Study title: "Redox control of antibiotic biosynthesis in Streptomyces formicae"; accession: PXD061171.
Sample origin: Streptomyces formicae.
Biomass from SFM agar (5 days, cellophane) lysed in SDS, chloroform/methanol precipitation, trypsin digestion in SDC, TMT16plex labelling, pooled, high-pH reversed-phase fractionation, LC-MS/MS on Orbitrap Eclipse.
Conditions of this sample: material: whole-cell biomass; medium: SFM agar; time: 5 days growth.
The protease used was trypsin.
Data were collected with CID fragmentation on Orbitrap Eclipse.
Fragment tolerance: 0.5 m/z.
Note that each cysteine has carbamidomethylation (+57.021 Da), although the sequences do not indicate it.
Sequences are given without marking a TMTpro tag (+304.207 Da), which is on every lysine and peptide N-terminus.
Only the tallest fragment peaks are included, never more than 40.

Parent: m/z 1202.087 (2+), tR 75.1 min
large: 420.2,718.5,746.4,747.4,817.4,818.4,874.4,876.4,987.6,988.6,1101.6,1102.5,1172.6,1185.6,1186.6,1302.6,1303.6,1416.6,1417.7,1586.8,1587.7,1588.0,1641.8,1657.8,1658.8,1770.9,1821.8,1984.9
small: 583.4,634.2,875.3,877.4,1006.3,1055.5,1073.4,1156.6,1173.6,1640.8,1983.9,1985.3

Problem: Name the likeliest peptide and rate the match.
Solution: DYYAGLNVPTEIETEGDGR [99%]

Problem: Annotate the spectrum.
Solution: 420.2 b1, 583.4 b2, 634.2 y6, 718.5 a3, 746.4 b3, 817.4 b4, 874.4 b5, 875.3 b5 isotope, 876.4 y8, 987.6 b6, 988.6 b6 isotope, 1073.4 a7, 1101.6 b7, 1172.6 a8, 1185.6 y11-H2O, 1302.6 y12, 1416.6 y13, 1586.8 y15, 1640.8 b12, 1657.8 y16, 1983.9 y18

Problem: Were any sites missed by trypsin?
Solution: Count: 0.

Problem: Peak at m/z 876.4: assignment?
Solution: The signal at m/z 876.4 corresponds to y8, namely the last 8 residues (IETEGDGR), charge 1+.

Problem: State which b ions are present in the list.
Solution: b1, b2, b3, b4, b5, b6, b7 and b12.